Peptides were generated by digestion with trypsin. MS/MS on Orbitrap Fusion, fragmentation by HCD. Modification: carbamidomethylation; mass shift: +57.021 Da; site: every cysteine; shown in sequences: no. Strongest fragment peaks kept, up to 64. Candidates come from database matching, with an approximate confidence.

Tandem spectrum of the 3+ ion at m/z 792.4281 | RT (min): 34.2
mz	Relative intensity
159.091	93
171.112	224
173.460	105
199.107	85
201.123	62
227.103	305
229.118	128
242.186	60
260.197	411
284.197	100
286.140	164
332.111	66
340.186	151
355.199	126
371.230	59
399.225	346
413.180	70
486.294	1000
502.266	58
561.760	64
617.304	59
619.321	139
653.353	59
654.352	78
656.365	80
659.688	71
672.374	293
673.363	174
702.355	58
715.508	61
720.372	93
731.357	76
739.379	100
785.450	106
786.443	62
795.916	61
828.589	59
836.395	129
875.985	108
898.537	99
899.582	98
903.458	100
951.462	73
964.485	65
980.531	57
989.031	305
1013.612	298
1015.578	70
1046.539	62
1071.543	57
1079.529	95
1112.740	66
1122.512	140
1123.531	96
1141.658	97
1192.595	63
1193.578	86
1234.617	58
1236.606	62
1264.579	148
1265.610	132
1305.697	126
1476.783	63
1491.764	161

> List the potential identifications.
LGLDPEKFNGYKDLLWPELK, confident, 99%

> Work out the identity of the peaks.
y2: 260.197
y4: 486.294
y5: 672.374
y6: 785.450
y7: 898.537
y9: 1141.658
y14^2+: 875.985
y16^2+: 989.031
y17^2+: 1046.539
b2: 171.112
b3: 284.197
b4: 399.225
b10: 1071.543
b11: 1234.617
b13^2+: 739.379
b14^2+: 795.916
y2-H2O: 242.186
y3-H2O: 371.230
y5-H2O: 654.352
y16-NH3^2+: 980.531
internal PE-CO: 199.107
internal LD-CO: 201.123
internal PE: 227.103
internal LD: 229.118
internal GLD: 286.140
internal PEL: 340.186
internal PEK: 355.199
internal WPE: 413.180
internal PEKF: 502.266
Imm-W: 159.091

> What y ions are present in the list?
y2, y4, y5, y6, y7, y9, y14, y16 and y17.

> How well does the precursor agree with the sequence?
The calculated value is m/z 792.4264, and the resulting error is +2.2 ppm.

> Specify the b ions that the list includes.
b2, b3, b4, b10, b11, b13 and b14.

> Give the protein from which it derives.
ABC transporter, solute-binding protein (HMPREF0397_0709, D5RBX4), residues 151 to 170.